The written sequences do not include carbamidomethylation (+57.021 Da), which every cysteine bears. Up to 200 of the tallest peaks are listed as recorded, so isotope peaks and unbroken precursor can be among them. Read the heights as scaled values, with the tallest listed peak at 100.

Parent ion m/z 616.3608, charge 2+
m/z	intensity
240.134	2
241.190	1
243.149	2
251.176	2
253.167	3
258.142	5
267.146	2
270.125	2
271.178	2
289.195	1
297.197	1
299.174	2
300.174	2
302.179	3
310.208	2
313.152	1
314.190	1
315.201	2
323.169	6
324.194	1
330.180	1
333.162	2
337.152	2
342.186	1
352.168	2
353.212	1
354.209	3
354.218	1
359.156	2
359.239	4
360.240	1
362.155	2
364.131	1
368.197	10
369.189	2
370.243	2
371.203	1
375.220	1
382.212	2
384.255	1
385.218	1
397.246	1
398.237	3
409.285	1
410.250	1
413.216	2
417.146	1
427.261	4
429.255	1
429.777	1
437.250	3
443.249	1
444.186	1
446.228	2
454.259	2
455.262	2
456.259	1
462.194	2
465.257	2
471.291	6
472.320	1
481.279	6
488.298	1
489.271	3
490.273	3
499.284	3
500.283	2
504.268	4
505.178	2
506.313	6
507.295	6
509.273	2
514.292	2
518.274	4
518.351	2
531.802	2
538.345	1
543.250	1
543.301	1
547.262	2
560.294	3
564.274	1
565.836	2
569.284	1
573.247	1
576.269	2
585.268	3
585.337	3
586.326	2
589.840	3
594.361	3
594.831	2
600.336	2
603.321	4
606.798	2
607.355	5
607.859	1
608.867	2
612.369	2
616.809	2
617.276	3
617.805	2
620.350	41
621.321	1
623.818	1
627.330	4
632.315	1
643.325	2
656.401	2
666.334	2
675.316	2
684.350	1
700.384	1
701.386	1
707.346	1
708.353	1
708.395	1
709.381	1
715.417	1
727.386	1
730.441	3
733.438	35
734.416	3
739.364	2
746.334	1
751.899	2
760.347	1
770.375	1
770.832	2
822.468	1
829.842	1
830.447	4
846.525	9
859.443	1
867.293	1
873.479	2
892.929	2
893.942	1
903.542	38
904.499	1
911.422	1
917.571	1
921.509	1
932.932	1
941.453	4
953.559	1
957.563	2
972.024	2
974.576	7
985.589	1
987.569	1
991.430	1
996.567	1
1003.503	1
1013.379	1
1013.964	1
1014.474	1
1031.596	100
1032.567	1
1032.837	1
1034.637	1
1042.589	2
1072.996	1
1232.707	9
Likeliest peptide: TVGAGLINFALR, almost certain
PTMs: none
Formula: C56H94N16O15
Monoisotopic mass: 1230.7085 Da
Mass error: -1.1 ppm
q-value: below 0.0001
Species: Caulobacter vibrioides
Observed mass: 1230.707 Da
Stretches of unproven order: A10-R12
Peak annotations: y10 at 1031.60, y5 at 620.35, y8 at 903.54, y6 at 733.44, b5-H2O at 368.20, y7 at 846.53, y9 at 974.58, a6 at 471.29, y4 at 506.31, b6-H2O at 481.28, precursor-H2O^2+ at 607.36, b3 at 258.14, y3 at 359.24, y5-NH3 at 603.32, b6 at 499.28, b7-H2O at 594.36, int. GLIN at 398.24, b3-H2O at 240.13, y2-NH3 at 271.18, y11^2+ at 565.84, b9 at 873.48, b7 at 612.37, y4-H2O at 488.30, b8-H2O at 708.40, y3 M+1 at 360.24, b8-NH3 at 709.38, precursor-H2O^2+ M+1 at 607.86

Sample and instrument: The sample analysed here came from Caulobacter vibrioides NA1000. Sample details: strain: NA1000; material: whole cells. Peptides were generated by digestion with trypsin. The data come from timsTOF Pro.